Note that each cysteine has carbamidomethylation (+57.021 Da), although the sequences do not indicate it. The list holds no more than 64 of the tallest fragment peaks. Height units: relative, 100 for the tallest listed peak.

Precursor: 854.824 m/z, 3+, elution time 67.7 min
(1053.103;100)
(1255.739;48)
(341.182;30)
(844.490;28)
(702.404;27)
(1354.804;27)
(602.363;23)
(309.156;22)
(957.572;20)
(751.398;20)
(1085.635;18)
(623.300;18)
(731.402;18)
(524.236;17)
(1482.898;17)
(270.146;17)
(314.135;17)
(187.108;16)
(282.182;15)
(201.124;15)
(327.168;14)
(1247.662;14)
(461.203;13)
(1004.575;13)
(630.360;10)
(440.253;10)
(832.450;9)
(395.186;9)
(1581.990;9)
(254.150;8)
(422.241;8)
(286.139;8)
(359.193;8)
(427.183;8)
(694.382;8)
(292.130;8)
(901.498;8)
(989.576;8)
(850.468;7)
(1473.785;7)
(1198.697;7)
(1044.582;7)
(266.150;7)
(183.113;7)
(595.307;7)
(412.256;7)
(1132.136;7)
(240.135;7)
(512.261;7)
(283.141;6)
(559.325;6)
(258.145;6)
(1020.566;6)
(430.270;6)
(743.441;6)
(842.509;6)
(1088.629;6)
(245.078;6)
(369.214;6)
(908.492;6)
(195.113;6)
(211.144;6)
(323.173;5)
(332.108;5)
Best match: VSLSAPPAEEVKVGIQILESLNLR, probability 99%
PTMs: none
Formula: C114H196N30O36
Theoretical neutral mass: 2561.4429 Da
Cleavages seen: 13 of 23
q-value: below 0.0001
Source protein: 4-hydroxy-3-methylbut-2-en-1-yl diphosphate synthase (flavodoxin) (ispG, A0ABY6IEX4)
Protein's organism: Streptomyces peucetius
Precursor neutral mass: 2561.450 Da
Ions assigned: 602.363 y5, 731.402 y6, 844.490 y7, 957.572 y8, 1085.635 y9, 1255.739 y11, 1354.804 y12, 1482.898 y13, 1004.575 y18^2, 1053.103 y19^2, 1088.629 y20^2, 1132.136 y21^2, 187.108 b2, 1044.582 y19-17^2, 282.182 b3-18, 369.214 b4-18, 440.253 b5-18, 183.113 SL-18 internal, 195.113 PP internal, 201.124 SL internal, 266.150 APP internal, 359.193 SLSA internal, 412.256 GIQI internal, 427.183 PAEE internal, 524.236 PPAEE internal, 623.300 PPAEEV internal

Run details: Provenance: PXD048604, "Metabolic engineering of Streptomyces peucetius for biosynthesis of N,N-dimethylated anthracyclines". Material from Streptomyces peucetius subsp. caesius was analysed. The industrial Streptomyces peucetius strain G001 was engineered with aclarubicin and rhodomycin pathway genes and a dnrS deletion to produce N,N-dimethylated anthracyclines. Label-free quantitative proteomics of the engineered strain MAG304, grown in E1 medium and harvested after 2, 3 or 4 days, was used to check whether the P450 DoxA is abundant enough. Proteins were proteolysed with trypsin. Fragmentation by HCD; spectra measured on Q Exactive HF.